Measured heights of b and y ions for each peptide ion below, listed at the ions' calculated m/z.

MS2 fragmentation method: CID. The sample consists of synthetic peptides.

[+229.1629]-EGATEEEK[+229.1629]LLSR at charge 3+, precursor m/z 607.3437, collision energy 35
175.12 / 50 y1
188.12 / 20 y3²⁺
244.66 / 50 y4²⁺
262.15 / 60 y2
359.21 / 180 b1
375.24 / 60 y3
416.23 / 70 b2
423.29 / 400 y5²⁺
487.27 / 619 b3
488.32 / 599 y4
552.33 / 809 y7²⁺
588.32 / 180 b4
616.86 / 80 y8²⁺
666.86 / 589 b8²⁺
667.38 / 699 y9²⁺
702.90 / 90 y10²⁺
717.36 / 420 b5
723.40 / 999 b9²⁺
731.41 / 759 y11²⁺
779.94 / 759 b10²⁺
823.46 / 869 b11²⁺
845.58 / 70 y5
846.40 / 350 b6
974.62 / 40 y6
975.45 / 210 b7
1103.66 / 30 y7
1232.70 / 20 y8

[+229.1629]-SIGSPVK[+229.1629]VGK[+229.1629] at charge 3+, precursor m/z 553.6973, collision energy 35
188.64 / 33 y1²⁺
317.20 / 266 b1
376.28 / 133 y1
430.29 / 200 b2
433.30 / 599 y2
445.32 / 333 y4²⁺
487.31 / 166 b3
494.85 / 33 y5²⁺
532.37 / 533 y3
543.38 / 999 y6²⁺
564.36 / 533 b7²⁺
574.34 / 333 b4
586.89 / 233 y7²⁺
613.90 / 599 b8²⁺
615.40 / 633 y8²⁺
642.41 / 133 b9²⁺
671.94 / 666 y9²⁺
770.46 / 166 b6
889.62 / 67 y4
1085.74 / 33 y6

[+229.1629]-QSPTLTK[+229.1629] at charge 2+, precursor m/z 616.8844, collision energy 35
358.23 / 609 b1
376.28 / 360 y1
394.76 / 20 y5²⁺
438.27 / 10 y6²⁺
445.26 / 639 b2
477.32 / 280 y2
542.31 / 50 b3
590.41 / 180 y3
643.36 / 80 b4
691.46 / 80 y4
756.45 / 150 b5
788.51 / 999 y5
857.49 / 220 b6
875.54 / 919 y6

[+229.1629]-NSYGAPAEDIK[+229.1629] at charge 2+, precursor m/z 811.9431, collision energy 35
344.21 / 90 b1
376.28 / 280 y1
402.74 / 30 y5²⁺
431.25 / 140 b2
489.36 / 999 y2
594.31 / 190 b3
604.39 / 200 y3
640.34 / 20 y10²⁺
651.33 / 360 b4
722.37 / 779 b5
733.43 / 160 y4
819.42 / 30 b6
890.46 / 70 b7
901.52 / 859 y6
972.56 / 110 y7
1019.50 / 130 b8
1029.58 / 340 y8
1134.53 / 849 b9
1192.64 / 110 y9
1247.61 / 110 b10
1279.67 / 120 y10

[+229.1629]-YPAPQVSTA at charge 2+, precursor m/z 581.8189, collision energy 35
191.10 / 91 y2
278.13 / 272 y3
377.20 / 91 y4
393.23 / 272 b1
505.26 / 182 y5
561.32 / 726 b3
602.31 / 545 y6
770.40 / 272 y8
786.43 / 454 b5
885.50 / 999 b6
972.54 / 363 b7

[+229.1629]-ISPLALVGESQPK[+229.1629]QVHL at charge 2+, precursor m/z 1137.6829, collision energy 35
343.25 / 49 b1
430.29 / 122 b2
640.42 / 122 b4
711.46 / 317 b5
782.46 / 24 y12²⁺
817.97 / 73 y13²⁺
824.54 / 341 b6
853.55 / 49 y5
874.52 / 49 y14²⁺
890.04 / 122 b13²⁺
923.04 / 146 y15²⁺
923.61 / 487 b7
950.60 / 658 y6
954.07 / 487 b14²⁺
966.56 / 171 y16²⁺
980.63 / 171 b8
1003.61 / 536 b15²⁺
1072.14 / 999 b16²⁺
1078.66 / 146 y7
1109.68 / 536 b9
1165.69 / 244 y8
1196.71 / 146 b10
1294.73 / 146 y9
1324.77 / 317 b11
1351.75 / 560 y10
1450.82 / 341 y11
1563.91 / 219 y12
1634.94 / 97 y13
1779.08 / 49 b13
1845.08 / 195 y15
1907.14 / 24 b14
1932.11 / 171 y16

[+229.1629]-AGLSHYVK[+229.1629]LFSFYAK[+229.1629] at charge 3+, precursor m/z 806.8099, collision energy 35
301.21 / 90 b1
348.21 / 10 b5²⁺
358.23 / 80 b2
376.28 / 430 y1
422.74 / 10 y5²⁺
429.74 / 30 b6²⁺
447.31 / 230 y2
471.31 / 150 b3
479.27 / 20 b7²⁺
558.34 / 160 b4
610.38 / 350 y3
657.90 / 789 b8²⁺
695.40 / 120 b5
714.44 / 769 b9²⁺
731.45 / 360 y8²⁺
757.44 / 290 y4
780.98 / 190 y9²⁺
787.98 / 999 b10²⁺
831.49 / 320 b11²⁺
844.48 / 430 y5
858.47 / 100 b6
862.51 / 260 y10²⁺
905.03 / 270 b12²⁺
931.04 / 160 y11²⁺
957.54 / 150 b7
974.56 / 320 y12²⁺
986.56 / 300 b13²⁺
991.55 / 380 y6
1022.08 / 290 b14²⁺
1031.10 / 100 y13²⁺
1059.61 / 300 y14²⁺
1104.63 / 190 y7
1314.79 / 10 b8
1461.89 / 40 y8
1560.96 / 10 y9

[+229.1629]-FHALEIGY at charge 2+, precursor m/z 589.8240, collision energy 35
182.08 / 30 y1
239.10 / 60 y2
349.71 / 100 b4²⁺
352.19 / 90 y3
377.24 / 10 b1
414.23 / 999 b5²⁺
470.78 / 539 b6²⁺
481.23 / 70 y4
499.29 / 689 b7²⁺
514.30 / 70 b2
585.33 / 20 b3
665.35 / 10 y6
698.42 / 140 b4
827.46 / 280 b5
940.55 / 40 b6
997.57 / 10 b7

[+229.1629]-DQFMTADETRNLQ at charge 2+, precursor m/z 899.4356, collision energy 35
345.20 / 220 b1
473.26 / 150 b2
473.73 / 20 y8²⁺
530.30 / 20 y4
620.32 / 220 b3
631.35 / 559 y5
712.84 / 230 b10²⁺
751.36 / 260 b4
760.39 / 739 y6
769.86 / 480 b11²⁺
826.40 / 629 b12²⁺
852.41 / 190 b5
875.42 / 100 y7
923.45 / 140 b6
946.46 / 120 y8
1038.48 / 999 b7
1047.51 / 220 y9
1167.52 / 400 b8
1178.55 / 190 y10
1268.57 / 50 b9
1325.62 / 130 y11
1453.67 / 160 y12

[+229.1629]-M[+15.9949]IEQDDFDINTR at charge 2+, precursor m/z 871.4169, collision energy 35
377.21 / 70 b1
390.21 / 46 y3
490.29 / 46 b2
503.29 / 999 y4
618.32 / 46 y5
619.33 / 93 b3
683.32 / 46 y11²⁺
747.39 / 70 b4
765.39 / 790 y6
880.42 / 441 y7
977.44 / 395 b6
995.44 / 70 y8
1123.50 / 186 y9
1124.51 / 70 b7
1239.54 / 511 b8
1252.54 / 116 y10
1352.62 / 70 b9
1365.63 / 163 y11
1466.67 / 23 b10
1567.71 / 23 b11